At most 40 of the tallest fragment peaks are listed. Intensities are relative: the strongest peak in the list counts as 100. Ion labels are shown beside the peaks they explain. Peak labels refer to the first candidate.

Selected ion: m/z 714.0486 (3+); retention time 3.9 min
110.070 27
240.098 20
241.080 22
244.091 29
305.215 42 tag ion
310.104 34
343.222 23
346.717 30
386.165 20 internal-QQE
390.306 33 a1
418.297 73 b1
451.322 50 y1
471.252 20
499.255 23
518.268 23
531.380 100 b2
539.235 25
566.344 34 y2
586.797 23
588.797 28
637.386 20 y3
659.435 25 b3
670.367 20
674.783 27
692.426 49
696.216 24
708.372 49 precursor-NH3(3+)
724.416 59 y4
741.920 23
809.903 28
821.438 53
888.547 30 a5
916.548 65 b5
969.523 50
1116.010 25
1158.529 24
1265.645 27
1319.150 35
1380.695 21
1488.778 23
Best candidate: [TMTpro]-IIQQEQDQESADK[TMTpro] [confident]
PTMs: a TMTpro tag on the N-terminus and a TMTpro tag on K13 | Error: -3.0 ppm | Share of listed intensity explained: 44% | Bond coverage: 8 of 12 | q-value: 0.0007 | Protein's organism: Homo sapiens | Precursor neutral mass: 2139.124 Da | Stretches of unproven order: Q4-E5, Q6-E9

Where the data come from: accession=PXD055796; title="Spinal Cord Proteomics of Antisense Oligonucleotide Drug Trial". Sample species: Homo sapiens. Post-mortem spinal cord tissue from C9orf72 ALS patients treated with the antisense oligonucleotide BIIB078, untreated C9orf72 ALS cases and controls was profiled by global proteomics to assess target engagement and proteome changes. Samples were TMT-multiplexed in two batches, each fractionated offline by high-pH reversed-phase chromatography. Sample conditions: run type: fraction series; material: spinal cord tissue; extract: high-pH reversed-phase peptide fraction; fraction: 56. The peptides come from proteins digested with trypsin. The peptide ions were fragmented by HCD; the mass spectrometer was Orbitrap Astral.